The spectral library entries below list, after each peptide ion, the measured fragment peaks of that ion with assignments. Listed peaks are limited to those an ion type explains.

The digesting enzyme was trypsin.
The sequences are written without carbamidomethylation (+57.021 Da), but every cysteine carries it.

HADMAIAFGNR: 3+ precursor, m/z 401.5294
    86.097	100 [imm L/I]
    104.053	10 [imm M]
    110.072	21 [imm H]
    120.081	62 [imm F]
    175.119	13 [y1]
    209.104	10 [b2]
    306.119	7 [b3-H2O]
    324.130	13 [b3]
    329.156	5 [y3-NH3]
    346.183	29 [y3]
    455.170	10 [b4]
    493.253	37 [y4]
    498.211	8 [a5]
    526.208	48 [b5]
    564.289	35 [y5]
    639.288	9 [b6]
Match confidence: confident

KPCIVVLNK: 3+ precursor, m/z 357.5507
    84.081	66 [imm K-NH3]
    86.097	100 [imm L/I]
    129.102	93 [y1-H2O]
    130.086	35 [y1-NH3]
    147.113	43 [y1]
    209.131	8 [b2-NH3]
    226.155	45 [b2]
    244.129	12 [y2-NH3]
    261.156	52 [y2]
    374.240	31 [y3]
    386.185	32 [b3]
    471.277	9 [a4]
    473.312	48 [y4]
    499.271	59 [b4]
    598.339	29 [b5]
Match confidence: confident